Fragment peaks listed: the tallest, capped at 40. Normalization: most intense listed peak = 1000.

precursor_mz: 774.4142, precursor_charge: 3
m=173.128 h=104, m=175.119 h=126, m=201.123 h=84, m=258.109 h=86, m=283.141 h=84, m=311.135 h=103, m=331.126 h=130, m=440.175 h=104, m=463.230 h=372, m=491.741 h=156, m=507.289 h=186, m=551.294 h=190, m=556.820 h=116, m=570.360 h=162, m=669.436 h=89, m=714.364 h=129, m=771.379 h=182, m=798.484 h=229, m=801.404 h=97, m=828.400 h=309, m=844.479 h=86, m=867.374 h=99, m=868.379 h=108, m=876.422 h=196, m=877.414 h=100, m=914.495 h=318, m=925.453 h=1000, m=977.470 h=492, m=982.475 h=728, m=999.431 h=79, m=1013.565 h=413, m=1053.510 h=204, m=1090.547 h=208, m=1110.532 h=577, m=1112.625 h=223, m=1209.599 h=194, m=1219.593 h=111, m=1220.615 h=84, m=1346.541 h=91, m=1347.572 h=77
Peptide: SNEIKTQVVVLGAGPGGYSAAFR (0.55) / SNEIKTQVVLVGAGPGGYSAAFR (0.40)
Two adjacent residues could be the other way round.
Observed mass: 2320.221 Da
Peak labels (first sequence):
* 175.119 = y1
* 551.294 = y5
* 714.364 = y6
* 771.379 = y7
* 828.400 = y8
* 925.453 = y9
* 463.230 = y9 2+
* 982.475 = y10
* 491.741 = y10 2+
* 1053.510 = y11
* 1110.532 = y12
* 331.126 = b3
* 801.404 = b7
* 283.141 = GAGP internal

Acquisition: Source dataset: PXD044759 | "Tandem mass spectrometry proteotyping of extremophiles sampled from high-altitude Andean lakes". Sample conditions: organism: unclassified Chromatiaceae bacterium; strain: isolate SS13; material: cells. Protein cleavage by trypsin. What were the spectra measured on? Q Exactive HF.